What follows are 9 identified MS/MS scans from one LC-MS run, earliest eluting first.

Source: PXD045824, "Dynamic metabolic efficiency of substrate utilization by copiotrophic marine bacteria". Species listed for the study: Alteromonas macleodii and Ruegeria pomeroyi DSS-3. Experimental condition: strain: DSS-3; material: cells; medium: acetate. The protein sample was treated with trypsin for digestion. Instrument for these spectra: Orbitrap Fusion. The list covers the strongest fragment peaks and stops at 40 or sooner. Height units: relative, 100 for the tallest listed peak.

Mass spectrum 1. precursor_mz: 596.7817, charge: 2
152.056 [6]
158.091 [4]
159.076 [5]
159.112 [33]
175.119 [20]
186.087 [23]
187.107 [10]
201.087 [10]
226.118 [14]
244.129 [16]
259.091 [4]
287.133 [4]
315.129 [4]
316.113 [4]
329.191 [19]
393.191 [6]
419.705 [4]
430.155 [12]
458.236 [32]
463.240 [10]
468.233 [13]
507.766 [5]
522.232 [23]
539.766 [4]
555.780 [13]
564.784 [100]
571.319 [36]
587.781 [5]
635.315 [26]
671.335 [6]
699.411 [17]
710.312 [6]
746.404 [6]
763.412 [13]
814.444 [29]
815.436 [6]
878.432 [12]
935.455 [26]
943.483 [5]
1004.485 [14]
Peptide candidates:
1) GGAEDKIEAM(ox)R (very strong, 99%)
PTMs: oxidation on M10 | Formula: C47H81N15O19S | Intensity explained: 68%
Labelled peaks:
ion	m/z
a3	158.09
y1	175.12
b3	186.09
a4	287.13
b4	315.13
AED internal	316.11
y3-CH4SO	329.19
y3	393.19
b5	430.16
y4-CH4SO	458.24
y9-CH4SO++	507.77
y4	522.23
y9++	539.77
parent-CH4SO++	564.78
y5-CH4SO	571.32
parent-H2O++	587.78
y5	635.32
b7	671.34
y6-CH4SO	699.41
y6	763.41
y7-CH4SO	814.44
y7	878.43
y8-CH4SO	943.48

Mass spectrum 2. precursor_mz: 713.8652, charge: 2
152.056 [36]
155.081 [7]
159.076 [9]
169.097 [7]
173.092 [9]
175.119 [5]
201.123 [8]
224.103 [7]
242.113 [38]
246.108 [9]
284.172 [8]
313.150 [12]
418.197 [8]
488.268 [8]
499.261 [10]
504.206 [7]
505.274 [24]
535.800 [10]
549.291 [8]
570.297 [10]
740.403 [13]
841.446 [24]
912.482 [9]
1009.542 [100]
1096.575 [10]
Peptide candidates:
1) ATSASPATGLASQHK (very strong, 99%)
PTMs: none | Formula: C59H99N19O22 | Intensity explained: 77%
Labelled peaks:
ion	m/z
b2-H2O	155.08
SA internal	159.08
PA internal	169.10
b2	173.09
b3-H2O	242.11
SAS internal	246.11
y2	284.17
b4-H2O	313.15
b5	418.20
y4	499.26
y10++	505.27
y5	570.30
y7	740.40
y8	841.45
y9	912.48
y10	1009.54
y11	1096.58

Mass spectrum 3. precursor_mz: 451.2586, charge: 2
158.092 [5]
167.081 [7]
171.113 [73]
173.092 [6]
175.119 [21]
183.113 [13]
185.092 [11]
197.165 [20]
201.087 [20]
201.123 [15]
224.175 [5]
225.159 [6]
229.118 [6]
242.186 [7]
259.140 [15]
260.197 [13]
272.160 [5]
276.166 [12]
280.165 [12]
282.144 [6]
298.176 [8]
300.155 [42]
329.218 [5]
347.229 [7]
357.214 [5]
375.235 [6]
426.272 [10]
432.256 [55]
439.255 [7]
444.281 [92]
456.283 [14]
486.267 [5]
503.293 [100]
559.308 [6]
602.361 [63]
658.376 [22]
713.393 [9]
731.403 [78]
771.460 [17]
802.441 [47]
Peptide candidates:
1) VAEVAGVTR (very strong, 99%)
PTMs: none | Formula: C38H68N12O13 | Intensity explained: 69%
Labelled peaks:
ion	m/z
y1-NH3	158.09
b2	171.11
AE-CO internal	173.09
y1	175.12
VT-H2O internal	183.11
AE internal	201.09
VT internal	201.12
EV internal	229.12
y2-NH3	259.14
a3	272.16
y2	276.17
b3-H2O	282.14
b3	300.16
y3	375.24
y4	432.26
y5-NH3	486.27
y5	503.29
y6	602.36
y7-H2O	713.39
y7	731.40
y8	802.44
Another precursor seems to contribute: KIVDPSIK/2 at m/z 450.28, with b2 242.19, y2 260.20, y3 347.23, y4 444.28, b4 456.28, y5 559.31, y6 658.38, y7 771.46

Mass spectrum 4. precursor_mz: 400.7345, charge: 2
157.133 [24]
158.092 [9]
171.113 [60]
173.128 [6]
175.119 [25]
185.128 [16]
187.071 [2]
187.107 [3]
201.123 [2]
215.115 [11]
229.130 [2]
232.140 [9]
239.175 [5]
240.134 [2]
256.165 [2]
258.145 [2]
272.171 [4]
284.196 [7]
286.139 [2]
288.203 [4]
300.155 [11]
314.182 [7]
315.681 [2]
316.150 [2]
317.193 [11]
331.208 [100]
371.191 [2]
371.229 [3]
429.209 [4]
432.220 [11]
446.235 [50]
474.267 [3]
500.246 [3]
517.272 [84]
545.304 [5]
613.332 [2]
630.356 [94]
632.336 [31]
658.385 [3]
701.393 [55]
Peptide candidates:
1) VALADVGR (very strong, 99%)
PTMs: none | Formula: C34H61N11O11 | Intensity explained: 85%
Labelled peaks:
ion	m/z
AL-CO internal	157.13
y1-NH3	158.09
b2	171.11
y1	175.12
AL internal	185.13
AD internal	187.07
y2-NH3	215.12
y2	232.14
ALA internal	256.17
b3	284.20
ADV internal	286.14
LAD internal	300.16
y3-NH3	314.18
y6++	315.68
y3	331.21
ALAD internal	371.19
y4-NH3	429.21
y4	446.24
y5-NH3	500.25
y5	517.27
y6-NH3	613.33
y6	630.36
y7	701.39
Another precursor seems to contribute: GISLDAAR/2 at m/z 401.72, with b3 258.15, y3 317.19, b4 371.23, y4 432.22, y5 545.30, y6 632.34

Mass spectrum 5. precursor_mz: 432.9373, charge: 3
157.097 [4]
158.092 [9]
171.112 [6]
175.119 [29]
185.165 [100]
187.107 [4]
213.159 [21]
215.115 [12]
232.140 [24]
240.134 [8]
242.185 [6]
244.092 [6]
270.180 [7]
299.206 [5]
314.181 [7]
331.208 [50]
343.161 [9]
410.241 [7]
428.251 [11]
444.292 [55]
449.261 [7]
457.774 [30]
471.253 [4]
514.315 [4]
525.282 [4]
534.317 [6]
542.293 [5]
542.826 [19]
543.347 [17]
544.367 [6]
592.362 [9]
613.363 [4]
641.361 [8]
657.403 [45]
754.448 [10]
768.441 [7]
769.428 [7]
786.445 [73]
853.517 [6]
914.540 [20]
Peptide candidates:
1) LVGLKENVIVGR (very strong, 99%)
PTMs: none | Formula: C58H105N17O16 | Intensity explained: 90%
Labelled peaks:
ion	m/z
VG internal	157.10
y1-NH3	158.09
GL internal	171.11
y1	175.12
a2	185.17
b2	213.16
y2-NH3	215.12
y2	232.14
a3	242.19
EN internal	244.09
b3	270.18
GLK internal	299.21
y3-NH3	314.18
y3	331.21
ENV internal	343.16
GLKE internal	428.25
y4	444.29
y8-NH3++	449.26
y8++	457.77
KENV internal	471.25
y9++	514.32
y10-NH3++	534.32
y10++	542.83
y11++	592.36
y6	657.40
b7	754.45
y7-H2O	768.44
y7	786.45
b8	853.52
y8	914.54

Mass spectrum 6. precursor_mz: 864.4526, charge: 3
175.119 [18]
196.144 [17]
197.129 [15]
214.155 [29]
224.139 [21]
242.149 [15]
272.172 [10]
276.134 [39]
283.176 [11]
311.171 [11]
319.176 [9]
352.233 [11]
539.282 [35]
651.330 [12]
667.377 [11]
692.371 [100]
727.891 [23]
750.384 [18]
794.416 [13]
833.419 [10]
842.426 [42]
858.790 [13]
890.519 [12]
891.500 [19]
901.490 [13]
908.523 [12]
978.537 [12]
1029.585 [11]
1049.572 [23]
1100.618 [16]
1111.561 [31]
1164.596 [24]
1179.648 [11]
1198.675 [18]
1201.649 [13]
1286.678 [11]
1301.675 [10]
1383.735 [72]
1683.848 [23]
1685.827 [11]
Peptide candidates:
1) QLKPGGVLDPSPTHDAIANYIGATR (strong, 90%)
PTMs: none | Formula: C114H183N33O36 | Intensity explained: 49%
Labelled peaks:
ion	m/z
y1	175.12
a2	214.16
b2-H2O	224.14
b2	242.15
KPG internal	283.18
PGGV internal	311.17
b3-H2O	352.23
PGGVLD internal	539.28
y12++	651.33
y14++	750.38
y7	794.42
y16-H2O++	833.42
y16++	842.43
parent-NH3+++	858.79
b9-NH3	891.50
b9	908.52
y9	978.54
y10	1049.57
y22++	1111.56
y11	1164.60
y16	1683.85

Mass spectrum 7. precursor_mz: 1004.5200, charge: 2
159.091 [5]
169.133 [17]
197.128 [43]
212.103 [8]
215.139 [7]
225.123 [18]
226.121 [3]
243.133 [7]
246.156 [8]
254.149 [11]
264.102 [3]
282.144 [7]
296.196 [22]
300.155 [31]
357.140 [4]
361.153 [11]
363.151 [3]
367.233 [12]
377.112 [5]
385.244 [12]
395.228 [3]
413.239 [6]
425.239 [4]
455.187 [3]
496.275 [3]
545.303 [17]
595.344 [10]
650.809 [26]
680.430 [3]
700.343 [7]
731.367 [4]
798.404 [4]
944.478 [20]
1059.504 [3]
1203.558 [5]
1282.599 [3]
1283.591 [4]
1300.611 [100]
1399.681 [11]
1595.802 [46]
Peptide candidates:
1) ELGIPVVPGSDGGVADVAEAR (very strong, 99%)
PTMs: none | Formula: C86H142N24O31 | Intensity explained: 88%
Labelled peaks:
ion	m/z
PV-CO internal	169.13
PV internal	197.13
a2	215.14
b2-H2O	225.12
b2	243.13
y2	246.16
VPG internal	254.15
b3-H2O	282.14
PVV internal	296.20
b3	300.16
PGSD internal	357.14
GIPV internal	367.23
a4	385.24
b4-H2O	395.23
b4	413.24
y5	545.30
y14++	650.81
y15++	700.34
y7	731.37
y17++	798.40
y10	944.48
y11	1059.50
y13	1203.56
y14-H2O	1282.60
y14-NH3	1283.59
y14	1300.61
y15	1399.68
y17	1595.80

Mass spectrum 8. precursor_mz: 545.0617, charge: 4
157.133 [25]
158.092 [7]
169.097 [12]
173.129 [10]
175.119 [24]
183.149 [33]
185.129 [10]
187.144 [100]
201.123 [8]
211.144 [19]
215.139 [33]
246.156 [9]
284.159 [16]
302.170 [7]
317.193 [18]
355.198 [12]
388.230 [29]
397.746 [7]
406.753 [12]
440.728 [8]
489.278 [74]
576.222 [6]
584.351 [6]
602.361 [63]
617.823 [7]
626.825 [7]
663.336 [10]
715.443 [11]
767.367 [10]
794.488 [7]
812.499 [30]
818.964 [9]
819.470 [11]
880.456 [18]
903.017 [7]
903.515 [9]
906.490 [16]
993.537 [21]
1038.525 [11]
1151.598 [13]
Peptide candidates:
1) TLSAPAPSREELLPILTAAAR (very strong, 99%)
PTMs: none | Formula: C96H165N27O30 | Intensity explained: 79%
Labelled peaks:
ion	m/z
y1-NH3	158.09
AP internal	169.10
LS-CO internal	173.13
y1	175.12
LP-CO internal	183.15
a2	187.14
LS internal	201.12
LP internal	211.14
b2	215.14
y2	246.16
b3-H2O	284.16
b3	302.17
y3	317.19
b4-H2O	355.20
y4	388.23
y8-H2O++	397.75
y8++	406.75
y5	489.28
y6	602.36
b12-H2O++	617.82
b12++	626.83
y7	715.44
y8-H2O	794.49
y8	812.50
y15++	818.96
y15++ isotope	819.47
y17++	903.02
y17++ isotope	903.52

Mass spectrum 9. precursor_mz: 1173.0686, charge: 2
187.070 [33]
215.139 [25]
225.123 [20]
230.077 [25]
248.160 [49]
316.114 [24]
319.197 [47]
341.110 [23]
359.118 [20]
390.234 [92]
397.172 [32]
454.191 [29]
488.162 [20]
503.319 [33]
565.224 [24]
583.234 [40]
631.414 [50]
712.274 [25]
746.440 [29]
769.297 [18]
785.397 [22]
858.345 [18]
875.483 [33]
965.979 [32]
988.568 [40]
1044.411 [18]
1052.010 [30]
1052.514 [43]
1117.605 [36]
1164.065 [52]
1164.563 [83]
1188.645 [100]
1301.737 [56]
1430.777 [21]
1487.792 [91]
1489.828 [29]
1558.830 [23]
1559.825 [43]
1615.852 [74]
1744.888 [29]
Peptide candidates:
1) ELGDGEEGAGEIAELEDKIAATK (very strong, 99%)
PTMs: none | Formula: C98H161N25O41 | Intensity explained: 92%
Labelled peaks:
ion	m/z
GE internal	187.07
a2	215.14
b2-H2O	225.12
GDG internal	230.08
y2	248.16
GEE internal	316.11
y3	319.20
GDGE internal	359.12
y4	390.23
b4-H2O	397.17
b5-H2O	454.19
y5	503.32
b6-H2O	583.23
y6	631.41
b7-H2O	712.27
y7	746.44
b8-H2O	769.30
b9	858.35
y8	875.48
y19++	965.98
y9	988.57
b11	1044.41
y21++	1052.01
y21++ isotope	1052.51
y10	1117.61
parent-H2O++	1164.07
parent-NH3++	1164.56
y11	1188.65
y12	1301.74
y13	1430.78
y14	1487.79
y15	1558.83
y15 isotope	1559.83
y16	1615.85
y17	1744.89